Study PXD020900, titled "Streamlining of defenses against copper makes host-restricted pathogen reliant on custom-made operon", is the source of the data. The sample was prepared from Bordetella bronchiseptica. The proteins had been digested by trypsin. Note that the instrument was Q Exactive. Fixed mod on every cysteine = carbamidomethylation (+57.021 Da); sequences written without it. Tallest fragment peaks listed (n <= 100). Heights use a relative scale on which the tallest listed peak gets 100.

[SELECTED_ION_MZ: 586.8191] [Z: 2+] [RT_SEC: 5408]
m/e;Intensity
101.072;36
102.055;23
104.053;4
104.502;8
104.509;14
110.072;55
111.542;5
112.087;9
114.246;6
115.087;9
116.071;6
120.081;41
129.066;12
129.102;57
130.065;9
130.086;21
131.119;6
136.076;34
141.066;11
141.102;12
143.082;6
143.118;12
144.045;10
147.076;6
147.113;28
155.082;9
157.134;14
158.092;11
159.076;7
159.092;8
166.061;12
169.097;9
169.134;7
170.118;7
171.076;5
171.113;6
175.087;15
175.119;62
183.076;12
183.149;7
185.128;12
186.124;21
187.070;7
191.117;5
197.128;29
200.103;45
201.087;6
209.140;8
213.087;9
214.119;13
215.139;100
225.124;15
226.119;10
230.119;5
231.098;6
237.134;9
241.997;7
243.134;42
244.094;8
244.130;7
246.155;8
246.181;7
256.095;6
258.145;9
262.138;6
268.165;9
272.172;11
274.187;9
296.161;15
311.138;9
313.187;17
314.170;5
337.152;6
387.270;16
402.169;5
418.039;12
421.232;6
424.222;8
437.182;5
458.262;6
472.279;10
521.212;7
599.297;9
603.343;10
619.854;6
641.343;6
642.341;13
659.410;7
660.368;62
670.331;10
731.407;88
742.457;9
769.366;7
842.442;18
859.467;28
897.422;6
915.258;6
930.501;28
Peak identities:
  175.119 y1+
  274.187 y2+
  387.270 y3+
  603.343 y5+
  660.368 y6+
  731.407 y7+
  859.467 y8+
  930.501 y9+
  243.134 b2+
  314.170 b3+
  158.092 y1-NH3+
  842.442 y8-NH3+
  421.232 y8-H2O++
  225.124 b2-H2O+
  296.161 b3-H2O+
  424.222 b4-H2O+
  102.055 a1+
  215.139 a2+
  313.187 LAQ internal
  101.072 immonium Q
  112.087 immonium R-NH3
Interpretation: ELAQAGSEIVR
P(correct): 99%
Mods: none
Precursor mass error: +3.4 ppm
Matched intensity: 41%
Cleavages seen: 8 of 10
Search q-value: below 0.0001